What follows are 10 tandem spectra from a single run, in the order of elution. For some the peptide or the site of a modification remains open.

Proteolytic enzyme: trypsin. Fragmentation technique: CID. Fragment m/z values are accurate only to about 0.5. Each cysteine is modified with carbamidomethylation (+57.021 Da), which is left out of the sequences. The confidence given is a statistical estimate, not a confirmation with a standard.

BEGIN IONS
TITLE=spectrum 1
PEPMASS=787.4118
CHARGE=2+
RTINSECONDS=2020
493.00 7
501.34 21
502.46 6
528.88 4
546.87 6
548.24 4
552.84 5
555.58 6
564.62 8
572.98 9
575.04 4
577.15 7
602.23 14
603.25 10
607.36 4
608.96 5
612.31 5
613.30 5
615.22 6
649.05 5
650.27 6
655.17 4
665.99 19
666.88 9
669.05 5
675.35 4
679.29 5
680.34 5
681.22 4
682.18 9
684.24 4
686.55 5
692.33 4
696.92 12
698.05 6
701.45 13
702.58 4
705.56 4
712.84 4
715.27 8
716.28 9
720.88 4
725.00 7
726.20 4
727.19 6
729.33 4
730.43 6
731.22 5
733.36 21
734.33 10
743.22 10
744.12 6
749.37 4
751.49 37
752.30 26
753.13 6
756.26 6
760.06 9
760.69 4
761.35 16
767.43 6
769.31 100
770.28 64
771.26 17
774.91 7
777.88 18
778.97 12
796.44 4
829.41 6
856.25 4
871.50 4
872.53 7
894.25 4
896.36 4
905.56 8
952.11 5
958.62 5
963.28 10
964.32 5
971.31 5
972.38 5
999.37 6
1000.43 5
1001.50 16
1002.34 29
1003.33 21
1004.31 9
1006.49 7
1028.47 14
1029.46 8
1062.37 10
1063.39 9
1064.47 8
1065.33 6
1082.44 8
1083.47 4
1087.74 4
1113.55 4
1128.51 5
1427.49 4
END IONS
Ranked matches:
#1 LENEEEKVGADIVK with an M+1 precursor, 0.90
Fragment ions: y6 (602.23); y7 (701.45); y8 (829.41); y9 (958.62); y12++ (665.99); b5 (615.22); b7 (872.53); b8 (971.31); b9 (1028.47); b6-NH3 (727.19); b10-NH3 (1082.44); a6 (716.28); precursor-H2O++ (777.88); y7 isotope (702.58); b9 isotope (1029.46); b10-NH3 isotope (1083.47)

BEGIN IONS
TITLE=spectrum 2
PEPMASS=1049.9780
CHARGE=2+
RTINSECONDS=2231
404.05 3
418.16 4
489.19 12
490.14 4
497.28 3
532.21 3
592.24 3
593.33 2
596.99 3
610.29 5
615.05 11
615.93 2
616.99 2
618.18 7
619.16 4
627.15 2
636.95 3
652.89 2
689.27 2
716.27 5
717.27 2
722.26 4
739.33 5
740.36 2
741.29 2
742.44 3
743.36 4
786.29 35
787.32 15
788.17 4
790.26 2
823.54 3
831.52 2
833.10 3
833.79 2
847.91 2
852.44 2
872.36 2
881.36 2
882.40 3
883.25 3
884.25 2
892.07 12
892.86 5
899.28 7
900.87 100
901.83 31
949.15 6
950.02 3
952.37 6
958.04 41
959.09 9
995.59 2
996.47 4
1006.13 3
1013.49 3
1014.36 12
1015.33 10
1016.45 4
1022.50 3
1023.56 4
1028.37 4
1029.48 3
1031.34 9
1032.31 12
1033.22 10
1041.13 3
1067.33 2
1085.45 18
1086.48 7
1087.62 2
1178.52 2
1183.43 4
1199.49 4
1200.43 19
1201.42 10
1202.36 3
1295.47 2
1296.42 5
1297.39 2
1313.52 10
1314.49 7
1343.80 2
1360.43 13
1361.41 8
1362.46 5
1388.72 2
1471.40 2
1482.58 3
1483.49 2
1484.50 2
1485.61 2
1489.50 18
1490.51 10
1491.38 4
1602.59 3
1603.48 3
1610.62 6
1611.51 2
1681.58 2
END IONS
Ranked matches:
#1 AINPTLECNGQN(deam)PAEAQDR, 0.90
Fragment ions: y3 (418.16); y4 (489.19); y5 (618.18); y6 (689.27); y7 (786.29); y11 (1200.43); y12 (1360.43); y13 (1489.50); y14 (1602.59); y16++ (900.87); y17++ (958.04); y18++ (1014.36); b5 (497.28); b6 (610.29); b7 (739.33); b8 (899.28); b9 (1013.49); b12 (1313.52); b15 (1610.62); b16 (1681.58); y11-NH3 (1183.43); y16-H2O++ (892.07); b6-H2O (592.24); b7-NH3 (722.26); b8-H2O (881.36); b8-NH3 (882.40); b12-H2O (1295.47); b12-NH3 (1296.42); y4 isotope (490.14); b7 isotope (740.36); y7 isotope (787.32); y11 isotope (1201.42); b12-NH3 isotope (1297.39); b12 isotope (1314.49); y12 isotope (1361.41); y13 isotope (1490.51); y14 isotope (1603.48); b15 isotope (1611.51)

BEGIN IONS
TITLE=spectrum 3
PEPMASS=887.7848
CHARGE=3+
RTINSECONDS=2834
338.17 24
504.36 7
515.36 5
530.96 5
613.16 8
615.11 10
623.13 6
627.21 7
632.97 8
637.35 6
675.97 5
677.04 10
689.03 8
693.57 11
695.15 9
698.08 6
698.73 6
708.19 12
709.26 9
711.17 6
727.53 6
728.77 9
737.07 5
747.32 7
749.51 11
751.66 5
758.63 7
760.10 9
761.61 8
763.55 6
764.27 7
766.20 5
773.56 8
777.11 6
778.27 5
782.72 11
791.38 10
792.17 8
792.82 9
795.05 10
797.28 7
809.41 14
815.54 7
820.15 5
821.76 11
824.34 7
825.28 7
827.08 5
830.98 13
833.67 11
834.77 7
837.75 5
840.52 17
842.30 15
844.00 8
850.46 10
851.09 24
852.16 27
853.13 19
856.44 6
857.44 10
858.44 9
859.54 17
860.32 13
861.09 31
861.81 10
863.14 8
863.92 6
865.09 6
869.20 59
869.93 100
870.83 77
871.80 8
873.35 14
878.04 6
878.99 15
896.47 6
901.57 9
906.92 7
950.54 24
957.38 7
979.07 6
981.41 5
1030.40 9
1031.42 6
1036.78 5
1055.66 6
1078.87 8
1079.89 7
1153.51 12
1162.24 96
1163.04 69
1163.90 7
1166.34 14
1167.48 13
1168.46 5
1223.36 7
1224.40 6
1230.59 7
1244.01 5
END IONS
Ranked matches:
#1 AIYRPEEVRPLEEGQPETLDYR with an M+1 precursor, 0.55
Fragment ions: y2 (338.17); y14++ (852.16); y15++ (901.57); y17++ (1030.40); b4 (504.36); b7 (859.54); b12++ (727.53); b20++ (1162.24)

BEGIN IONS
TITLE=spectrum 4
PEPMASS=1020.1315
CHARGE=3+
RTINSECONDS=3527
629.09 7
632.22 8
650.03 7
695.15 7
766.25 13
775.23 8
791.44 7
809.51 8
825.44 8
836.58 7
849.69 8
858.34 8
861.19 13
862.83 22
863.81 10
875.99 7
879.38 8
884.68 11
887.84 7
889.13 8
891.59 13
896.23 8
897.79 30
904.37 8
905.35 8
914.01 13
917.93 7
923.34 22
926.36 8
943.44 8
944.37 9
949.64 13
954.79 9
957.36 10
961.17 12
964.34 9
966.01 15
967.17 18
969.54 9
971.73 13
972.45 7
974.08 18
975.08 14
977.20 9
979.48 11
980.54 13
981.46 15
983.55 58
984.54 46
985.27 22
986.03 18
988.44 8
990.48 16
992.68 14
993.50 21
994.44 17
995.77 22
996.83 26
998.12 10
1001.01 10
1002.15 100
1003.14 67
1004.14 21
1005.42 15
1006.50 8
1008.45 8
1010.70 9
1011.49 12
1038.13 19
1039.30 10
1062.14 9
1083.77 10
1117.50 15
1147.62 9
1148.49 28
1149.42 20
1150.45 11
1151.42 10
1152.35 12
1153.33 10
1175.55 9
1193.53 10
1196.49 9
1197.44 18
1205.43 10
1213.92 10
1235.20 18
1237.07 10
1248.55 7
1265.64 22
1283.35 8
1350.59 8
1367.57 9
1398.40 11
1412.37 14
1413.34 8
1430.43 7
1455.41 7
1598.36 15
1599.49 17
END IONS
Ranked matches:
#1 ELESNVNHVANEEHGDMFMLEASDIAR with an M+1 precursor, 0.80
Fragment ions: y6 (632.22); y9 (1005.42); y21++ (1193.53); b8 (923.34); b16++ (887.84); y9-NH3 (988.44); y11-H2O (1265.64); y9 isotope (1006.50)

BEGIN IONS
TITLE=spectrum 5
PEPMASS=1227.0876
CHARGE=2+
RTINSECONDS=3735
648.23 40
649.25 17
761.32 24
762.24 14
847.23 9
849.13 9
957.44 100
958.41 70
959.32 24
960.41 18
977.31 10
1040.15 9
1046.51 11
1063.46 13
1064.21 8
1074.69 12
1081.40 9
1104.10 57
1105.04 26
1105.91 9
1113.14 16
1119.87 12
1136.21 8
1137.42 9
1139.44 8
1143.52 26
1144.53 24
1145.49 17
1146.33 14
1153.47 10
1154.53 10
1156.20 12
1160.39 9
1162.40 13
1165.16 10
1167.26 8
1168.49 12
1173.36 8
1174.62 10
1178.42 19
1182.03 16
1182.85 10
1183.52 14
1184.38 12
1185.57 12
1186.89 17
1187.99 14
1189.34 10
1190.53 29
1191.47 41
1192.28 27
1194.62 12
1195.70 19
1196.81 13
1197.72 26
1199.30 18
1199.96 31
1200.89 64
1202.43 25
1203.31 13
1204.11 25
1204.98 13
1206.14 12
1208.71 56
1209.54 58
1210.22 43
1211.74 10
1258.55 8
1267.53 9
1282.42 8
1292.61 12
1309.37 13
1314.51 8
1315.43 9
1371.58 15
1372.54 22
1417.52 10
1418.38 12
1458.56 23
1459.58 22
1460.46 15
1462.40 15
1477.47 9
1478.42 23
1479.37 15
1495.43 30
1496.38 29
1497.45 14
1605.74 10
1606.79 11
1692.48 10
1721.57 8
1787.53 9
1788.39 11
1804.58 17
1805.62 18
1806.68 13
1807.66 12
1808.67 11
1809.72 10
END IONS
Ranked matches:
#1 VENSSQSDFSGGNWPVITTAEVK with an M+1 precursor, 0.85
Fragment ions: y6 (648.23); y7 (761.32); y9 (957.44); y10 (1143.52); y12 (1314.51); y13 (1371.58); y14 (1458.56); y15 (1605.74); b8 (847.23); b10 (1081.40); b13 (1309.37); b14 (1495.43); b9-NH3 (977.31); b14-H2O (1477.47); y6 isotope (649.25); y7 isotope (762.24); y9 isotope (958.41); y10 isotope (1144.53); y14 isotope (1459.58); b14 isotope (1496.38); y15 isotope (1606.79)

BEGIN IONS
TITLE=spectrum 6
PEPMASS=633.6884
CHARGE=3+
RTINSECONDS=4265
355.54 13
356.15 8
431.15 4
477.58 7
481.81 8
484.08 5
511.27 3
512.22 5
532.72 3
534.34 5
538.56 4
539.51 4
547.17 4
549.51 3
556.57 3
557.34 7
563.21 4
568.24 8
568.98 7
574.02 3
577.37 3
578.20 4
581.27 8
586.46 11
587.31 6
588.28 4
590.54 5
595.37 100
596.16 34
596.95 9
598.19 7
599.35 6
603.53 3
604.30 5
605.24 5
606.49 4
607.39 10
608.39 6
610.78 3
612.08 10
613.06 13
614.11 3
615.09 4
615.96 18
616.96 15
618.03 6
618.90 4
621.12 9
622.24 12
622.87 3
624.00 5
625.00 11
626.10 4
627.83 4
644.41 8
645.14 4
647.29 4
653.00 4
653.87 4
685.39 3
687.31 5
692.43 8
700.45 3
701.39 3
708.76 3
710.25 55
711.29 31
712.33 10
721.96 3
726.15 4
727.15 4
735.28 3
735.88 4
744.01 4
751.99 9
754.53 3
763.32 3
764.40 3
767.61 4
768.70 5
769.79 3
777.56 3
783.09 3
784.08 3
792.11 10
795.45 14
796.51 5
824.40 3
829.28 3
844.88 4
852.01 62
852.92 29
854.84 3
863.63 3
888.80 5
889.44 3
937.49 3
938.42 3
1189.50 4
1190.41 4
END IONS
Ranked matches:
#1 N(deam)HLFVPGPVNIPEPVIR, 0.80
#2 NHLFVPGPVN(deam)IPEPVIR, 0.05
The peaks do not settle the modification site.
Fragment ions under the best match: y4 (484.08); y5 (613.06); y6 (710.25); y8 (937.49); y12++ (644.41); b5 (612.08); b11 (1189.50); y6++ or b6++ (355.54); b11++ or y16+++ (595.37); y5 isotope (614.11); y6 isotope (711.29)

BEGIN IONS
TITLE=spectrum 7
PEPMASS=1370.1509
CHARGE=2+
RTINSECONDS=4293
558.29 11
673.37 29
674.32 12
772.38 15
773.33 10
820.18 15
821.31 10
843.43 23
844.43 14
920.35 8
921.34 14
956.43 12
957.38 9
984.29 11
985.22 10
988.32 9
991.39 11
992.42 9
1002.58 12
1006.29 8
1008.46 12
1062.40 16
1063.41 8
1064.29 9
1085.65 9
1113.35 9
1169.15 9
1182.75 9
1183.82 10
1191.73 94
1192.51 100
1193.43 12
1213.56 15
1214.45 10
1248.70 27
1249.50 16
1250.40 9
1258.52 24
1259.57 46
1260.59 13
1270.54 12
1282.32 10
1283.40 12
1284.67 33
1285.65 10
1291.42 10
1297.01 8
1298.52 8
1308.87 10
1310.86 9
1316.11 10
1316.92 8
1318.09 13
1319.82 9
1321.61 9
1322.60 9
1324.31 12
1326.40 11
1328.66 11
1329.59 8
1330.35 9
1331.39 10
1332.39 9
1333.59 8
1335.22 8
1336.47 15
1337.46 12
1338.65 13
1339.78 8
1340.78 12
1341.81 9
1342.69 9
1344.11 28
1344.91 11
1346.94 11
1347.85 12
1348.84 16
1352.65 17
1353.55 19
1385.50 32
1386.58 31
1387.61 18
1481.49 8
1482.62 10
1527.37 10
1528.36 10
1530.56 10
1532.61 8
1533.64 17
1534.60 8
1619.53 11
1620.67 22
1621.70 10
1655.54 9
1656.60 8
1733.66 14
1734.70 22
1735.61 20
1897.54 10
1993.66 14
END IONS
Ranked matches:
#1 TAACGGTQCVNSFGDEQLAVDLLANK, 0.90
Fragment ions: y5 (558.29); y6 (673.37); y7 (772.38); y8 (843.43); y9 (956.43); y11 (1213.56); y12 (1328.66); y13 (1385.50); y14 (1532.61); y16 (1733.66); y23++ (1248.70); b10 (1006.29); b16 (1655.54); b10-H2O (988.32); b13-H2O (1336.47); y6 isotope (674.32); y8 isotope (844.43); y9 isotope (957.38); y11 isotope (1214.45); y12 isotope (1329.59); y13 isotope (1386.58); b16 isotope (1656.60)

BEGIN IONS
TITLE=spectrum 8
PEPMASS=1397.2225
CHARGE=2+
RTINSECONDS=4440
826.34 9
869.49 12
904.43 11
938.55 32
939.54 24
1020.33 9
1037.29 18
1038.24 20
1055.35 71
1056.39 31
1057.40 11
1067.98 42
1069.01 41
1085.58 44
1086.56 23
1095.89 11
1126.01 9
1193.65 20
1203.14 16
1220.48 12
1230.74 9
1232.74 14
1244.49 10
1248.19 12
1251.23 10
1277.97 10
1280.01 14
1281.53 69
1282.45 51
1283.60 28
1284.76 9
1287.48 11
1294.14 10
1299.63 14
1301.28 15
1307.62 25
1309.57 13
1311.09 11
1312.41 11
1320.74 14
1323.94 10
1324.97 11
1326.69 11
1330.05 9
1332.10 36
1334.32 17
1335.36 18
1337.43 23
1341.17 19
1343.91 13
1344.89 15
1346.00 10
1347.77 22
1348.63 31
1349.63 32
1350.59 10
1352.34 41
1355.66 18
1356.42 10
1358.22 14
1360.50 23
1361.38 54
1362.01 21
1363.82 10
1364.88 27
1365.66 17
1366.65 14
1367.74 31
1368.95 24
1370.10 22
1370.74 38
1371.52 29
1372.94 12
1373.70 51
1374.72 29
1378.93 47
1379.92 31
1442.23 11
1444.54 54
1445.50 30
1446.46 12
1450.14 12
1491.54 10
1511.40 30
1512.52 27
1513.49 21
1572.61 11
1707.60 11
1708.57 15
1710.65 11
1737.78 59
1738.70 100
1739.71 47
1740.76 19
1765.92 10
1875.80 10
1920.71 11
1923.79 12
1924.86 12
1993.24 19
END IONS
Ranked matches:
#1 ALQTEDPNWPPVYPVGPIIQSAQSGK with an M+1 precursor, 0.60
Fragment ions: y11 (1085.58); y13 (1281.53); y14 (1444.54); y17 (1737.78); y18 (1923.79); y20++ (1067.98); y25++ (1361.38); b9 (1055.35); b12 (1348.63); b13 (1511.40); b15 (1707.60); b9-H2O (1037.29); b9-NH3 (1038.24); y17++ or b8 (869.49); b9 isotope (1056.39); y11 isotope (1086.56); y13 isotope (1282.45); b12 isotope (1349.63); y14 isotope (1445.50); b13 isotope (1512.52); y18 isotope (1924.86)

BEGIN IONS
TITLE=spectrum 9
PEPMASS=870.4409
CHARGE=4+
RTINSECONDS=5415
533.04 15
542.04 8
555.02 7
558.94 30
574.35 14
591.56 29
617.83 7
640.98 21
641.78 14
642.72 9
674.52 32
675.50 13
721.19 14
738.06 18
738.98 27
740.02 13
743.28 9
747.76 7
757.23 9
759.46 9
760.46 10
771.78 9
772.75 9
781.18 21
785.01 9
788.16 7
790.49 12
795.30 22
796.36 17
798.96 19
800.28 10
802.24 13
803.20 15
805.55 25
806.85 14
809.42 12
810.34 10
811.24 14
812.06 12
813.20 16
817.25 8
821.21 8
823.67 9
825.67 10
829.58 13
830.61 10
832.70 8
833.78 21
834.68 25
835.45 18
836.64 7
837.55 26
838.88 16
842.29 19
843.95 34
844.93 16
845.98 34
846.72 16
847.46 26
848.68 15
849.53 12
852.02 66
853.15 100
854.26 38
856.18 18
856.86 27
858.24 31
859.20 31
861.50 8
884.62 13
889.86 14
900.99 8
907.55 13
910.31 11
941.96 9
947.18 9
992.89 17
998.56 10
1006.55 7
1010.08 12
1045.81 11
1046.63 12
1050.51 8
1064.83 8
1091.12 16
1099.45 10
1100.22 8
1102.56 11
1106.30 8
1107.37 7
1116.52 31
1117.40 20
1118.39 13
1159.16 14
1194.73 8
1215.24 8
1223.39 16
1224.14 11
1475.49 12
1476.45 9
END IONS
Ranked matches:
#1 YRPGVPILSVVVPVLSTDSFDWTCTDETPAR with an M+1 precursor, 0.45
Fragment ions: y9 (1050.51); y19++ (1099.45); b10++ (542.04); b11++ (591.56); b12++ (640.98); b14++ (738.98); b17++ (889.86); b18++ (947.18)

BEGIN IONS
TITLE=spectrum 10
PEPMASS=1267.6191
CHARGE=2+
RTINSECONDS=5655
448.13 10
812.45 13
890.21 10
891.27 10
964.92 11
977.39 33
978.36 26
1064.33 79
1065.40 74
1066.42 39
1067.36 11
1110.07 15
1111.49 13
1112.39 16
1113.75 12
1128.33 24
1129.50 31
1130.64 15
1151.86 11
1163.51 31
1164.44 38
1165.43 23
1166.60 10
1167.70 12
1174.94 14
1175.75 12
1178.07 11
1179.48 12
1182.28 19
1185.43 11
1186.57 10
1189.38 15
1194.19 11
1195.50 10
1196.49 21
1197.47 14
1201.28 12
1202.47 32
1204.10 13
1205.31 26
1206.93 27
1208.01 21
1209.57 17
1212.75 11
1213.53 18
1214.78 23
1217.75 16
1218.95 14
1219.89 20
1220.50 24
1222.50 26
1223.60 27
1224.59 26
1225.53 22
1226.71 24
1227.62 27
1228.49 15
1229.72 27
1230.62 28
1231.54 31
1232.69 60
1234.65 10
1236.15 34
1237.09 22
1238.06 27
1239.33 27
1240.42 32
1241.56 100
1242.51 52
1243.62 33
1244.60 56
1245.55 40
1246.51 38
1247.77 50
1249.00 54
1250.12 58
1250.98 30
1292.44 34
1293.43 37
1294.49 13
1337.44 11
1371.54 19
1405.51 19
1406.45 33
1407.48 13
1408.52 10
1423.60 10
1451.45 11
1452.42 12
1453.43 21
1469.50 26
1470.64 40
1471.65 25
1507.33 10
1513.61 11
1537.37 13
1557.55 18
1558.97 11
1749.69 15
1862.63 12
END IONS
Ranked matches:
#1 N(deam)LDETVLDEVIEVSSEEAIETAK, 0.65
Fragment ions: y4 (448.13); y9 (977.39); y10 (1064.33); y11 (1163.51); y12 (1292.44); y13 (1405.51); b10 (1129.50); b12 (1371.54); b13 (1470.64); b14 (1557.55); b10-H2O (1111.49); b10-NH3 (1112.39); y9 isotope (978.36); b10 isotope (1130.64); b13 isotope (1471.65)